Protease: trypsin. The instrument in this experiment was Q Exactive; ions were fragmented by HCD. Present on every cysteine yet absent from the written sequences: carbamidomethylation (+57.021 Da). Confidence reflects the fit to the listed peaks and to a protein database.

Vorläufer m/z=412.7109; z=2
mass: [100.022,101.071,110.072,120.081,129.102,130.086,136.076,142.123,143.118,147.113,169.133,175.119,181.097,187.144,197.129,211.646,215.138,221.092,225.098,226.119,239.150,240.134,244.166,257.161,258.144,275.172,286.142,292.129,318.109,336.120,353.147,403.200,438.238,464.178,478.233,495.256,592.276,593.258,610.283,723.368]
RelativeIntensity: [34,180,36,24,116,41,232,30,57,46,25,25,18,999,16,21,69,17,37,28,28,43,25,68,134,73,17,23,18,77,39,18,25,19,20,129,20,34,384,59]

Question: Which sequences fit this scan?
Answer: TLDGYQK
Conf.: high, 99%

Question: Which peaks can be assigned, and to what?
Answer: 187.144 is a(2); 610.283 is y(5); 136.076 is imm(Y); 101.071 is imm(Q); 258.144 is y(2)-NH3; 495.256 is y(4); 129.102 is y(1)-H2O; 336.120 is int(DGY); 275.172 is y(2); 215.138 is b(2); 257.161 is y(2)-H2O; 723.368 is y(6); 147.113 is y(1); 130.086 is y(1)-NH3; 593.258 is y(5)-NH3; 438.238 is y(3); 292.129 is int(YQ); 478.233 is y(4)-NH3; 592.276 is y(5)-H2O; 464.178 is int(DGYQ); 286.142 is int(LDG); 221.092 is int(GY); 197.129 is b(2)-H2O

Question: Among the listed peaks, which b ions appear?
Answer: b2.

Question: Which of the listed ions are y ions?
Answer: y1, y2, y3, y4, y5 and y6.

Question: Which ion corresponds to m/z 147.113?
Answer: The annotation at m/z 147.113 is y(1), which stands for the last residue (K), charge 1+.